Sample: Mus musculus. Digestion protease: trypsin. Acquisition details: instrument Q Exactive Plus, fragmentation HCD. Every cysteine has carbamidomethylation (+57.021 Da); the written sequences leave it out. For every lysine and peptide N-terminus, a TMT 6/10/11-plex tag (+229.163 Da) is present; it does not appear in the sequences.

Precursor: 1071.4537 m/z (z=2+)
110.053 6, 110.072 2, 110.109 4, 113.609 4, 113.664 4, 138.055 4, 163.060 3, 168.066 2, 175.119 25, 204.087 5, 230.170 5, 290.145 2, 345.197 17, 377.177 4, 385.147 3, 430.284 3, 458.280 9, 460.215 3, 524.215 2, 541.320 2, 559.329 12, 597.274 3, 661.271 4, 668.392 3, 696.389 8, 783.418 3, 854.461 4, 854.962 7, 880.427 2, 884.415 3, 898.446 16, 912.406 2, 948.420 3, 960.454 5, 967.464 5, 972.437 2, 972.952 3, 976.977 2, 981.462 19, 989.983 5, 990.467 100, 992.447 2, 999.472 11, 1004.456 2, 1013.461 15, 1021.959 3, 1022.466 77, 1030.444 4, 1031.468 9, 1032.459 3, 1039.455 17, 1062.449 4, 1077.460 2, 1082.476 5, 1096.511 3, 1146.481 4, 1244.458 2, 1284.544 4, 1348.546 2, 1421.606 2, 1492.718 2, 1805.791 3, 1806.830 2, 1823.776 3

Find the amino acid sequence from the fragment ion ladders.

From precursor m/z 1071.4537 and charge 2+, the neutral mass comes to 2140.893 Da.

y series | from C-terminus | start H2O + H+ (19.018):
y1 175.119: +156.101 = R
y2 290.145: +115.026 = D
y3 377.177: +87.032 = S
y4 524.215: +147.038 = M(+15.99)
y5 661.271: +137.056 = H
y? 948.420: +287.149 = a gap that may be M + R (this step gives no order)
y? 1077.460: +129.040 = E
y? 1244.458: +166.998 = S(+79.97)
Intact peptide (MH+) less the final y ion: 897.44 = a stretch of undetermined residues

Take a proton (1.007) as the start and read the b series from the N-terminus:
b1 345.197: +344.190 = D with the terminal +229.16
b2 458.280: +113.083 = L/I
b3 559.329: +101.049 = T
b4 696.389: +137.060 = H
b5 783.418: +87.029 = S
b6 898.446: +115.028 = D

Partial sequence: DLTHSDS(ph)E[287.149]HM(ox)SDR. Any L could be I.

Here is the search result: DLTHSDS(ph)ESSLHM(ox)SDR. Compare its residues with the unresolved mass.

287.149 Da is SSL, whose residues add up to 287.148.
The whole peptide comes to 2140.894 Da, against 2140.893 measured.

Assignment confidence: 99%
Ion assignments:
1022.466: prec-H3PO4++
175.119: y_1
1039.455: prec-CH4SO++
345.197: b_1
898.446: b_6
1013.461: y_9-CH4SO
559.329: b_3
458.280: b_2
696.389: b_4
230.170: whole tag
967.464: b_7-H3PO4
1146.481: y_10-H3PO4
377.177: y_3
661.271: y_5
1062.449: prec-H2O++
783.418: b_5
430.284: a_2
884.415: y_8-CH4SO
1096.511: b_8-H3PO4
948.420: y_8
597.274: y_5-CH4SO
668.392: a_4
460.215: y_4-CH4SO
1348.546: y_12-H3PO4
541.320: b_3-H2O
1077.460: y_9
524.215: y_4
290.145: y_2
880.427: b_6-H2O
1244.458: y_10
110.072: imm. H